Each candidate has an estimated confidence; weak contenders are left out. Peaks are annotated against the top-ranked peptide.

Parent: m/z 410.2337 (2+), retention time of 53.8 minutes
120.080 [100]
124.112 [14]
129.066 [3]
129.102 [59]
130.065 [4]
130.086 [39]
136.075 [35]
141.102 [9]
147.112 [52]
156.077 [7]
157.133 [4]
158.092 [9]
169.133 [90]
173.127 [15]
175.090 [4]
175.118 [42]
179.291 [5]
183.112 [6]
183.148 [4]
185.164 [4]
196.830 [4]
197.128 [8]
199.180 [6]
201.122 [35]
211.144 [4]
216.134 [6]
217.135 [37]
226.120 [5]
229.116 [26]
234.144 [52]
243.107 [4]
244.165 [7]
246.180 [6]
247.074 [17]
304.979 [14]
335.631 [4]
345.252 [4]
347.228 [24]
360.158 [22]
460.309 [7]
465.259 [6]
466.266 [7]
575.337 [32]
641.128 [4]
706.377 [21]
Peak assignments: [(129.102, "y1-H2O"), (130.086, "y1-NH3"), (147.112, "y1"), (216.134, "y2-H2O"), (217.135, "a2"), (234.144, "y2"), (347.228, "y3"), (360.158, "b3"), (460.309, "y4"), (575.337, "y5"), (706.377, "y6")]
Sequences that fit:
1. LMDLLSK	good, 85%
2. IMDLLSK	speculative, 15%
Matched intensity: 41%
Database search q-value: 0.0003
Order not fixed by the main ion series: none

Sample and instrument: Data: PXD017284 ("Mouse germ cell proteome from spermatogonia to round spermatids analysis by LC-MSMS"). The biological material was derived from Mus musculus. Conditions of this sample: material: male germ cells; fraction: fraction 4. Enzymatic digestion was performed using trypsin. Spectra were recorded on Q Exactive HF using HCD fragmentation.